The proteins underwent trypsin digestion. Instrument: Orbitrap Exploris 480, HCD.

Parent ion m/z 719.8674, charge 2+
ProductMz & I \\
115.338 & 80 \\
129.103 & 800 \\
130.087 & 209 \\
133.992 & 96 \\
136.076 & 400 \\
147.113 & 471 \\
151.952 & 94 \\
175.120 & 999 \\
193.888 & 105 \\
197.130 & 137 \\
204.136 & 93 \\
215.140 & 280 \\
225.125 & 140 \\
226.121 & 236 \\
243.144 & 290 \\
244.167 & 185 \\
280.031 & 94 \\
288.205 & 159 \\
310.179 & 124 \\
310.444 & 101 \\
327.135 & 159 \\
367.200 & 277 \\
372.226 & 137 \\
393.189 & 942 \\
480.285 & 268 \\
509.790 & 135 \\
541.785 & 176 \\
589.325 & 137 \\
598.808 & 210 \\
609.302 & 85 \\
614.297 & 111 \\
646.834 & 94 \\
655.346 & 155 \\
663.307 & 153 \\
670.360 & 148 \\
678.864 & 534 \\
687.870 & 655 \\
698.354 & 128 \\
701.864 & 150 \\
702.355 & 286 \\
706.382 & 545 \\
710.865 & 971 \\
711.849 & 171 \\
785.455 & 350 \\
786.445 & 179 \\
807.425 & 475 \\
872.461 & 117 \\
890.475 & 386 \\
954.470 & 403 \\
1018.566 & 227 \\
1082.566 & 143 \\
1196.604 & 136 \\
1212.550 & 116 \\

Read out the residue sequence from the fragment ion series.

The precursor, m/z 719.8674 with charge state 2+, has neutral mass 1437.720 Da.

Beginning at water plus a proton (19.018), read the y ions from the C-terminus:
y1 147.113: +128.095 = K
y2 310.179: +163.066 = Y
y3 367.200: +57.021 = G
y4 480.285: +113.085 = L/I
y6 706.382: +226.097 = a gap that may be E + P (this step gives no order)
y7 807.425: +101.043 = T
y8 954.470: +147.045 = M(+15.99)
y9 1082.566: +128.096 = K
y10 1196.604: +114.038 = N
Step from the last y ion to MH+: 242.12 = a gap that may be E + L/I, or K + N (this step gives no order)

So far the sequence reads [gap 242.12]NKM(+15.99)T[gap 226.097]LGYK, with masses in place of the unread parts. L is written for L/I.

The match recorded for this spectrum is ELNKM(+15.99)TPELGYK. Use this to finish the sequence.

242.12: EL, 242.127 by calculation
226.097: PE, 226.095 by calculation
The peptide's calculated mass is 1437.717 Da.

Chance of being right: 99%
Peaks accounted for: 129.103 [y1-H2O]; 130.087 [y1-NH3]; 136.076 [immonium Y]; 147.113 [y1]; 215.140 [a2]; 225.125 [b2-H2O]; 310.179 [y2]; 367.200 [y3]; 480.285 [y4]; 541.785 [y9(2+)]; 598.808 [y10(2+)]; 614.297 [b5-H2O]; 646.834 [y11-NH3(2+)]; 655.346 [y11(2+)]; 687.870 [parent-CH4SO(2+)]; 706.382 [y6]; 710.865 [parent-H2O(2+)]; 807.425 [y7]; 954.470 [y8]; 1018.566 [y9-CH4SO]; 1082.566 [y9]; 1196.604 [y10]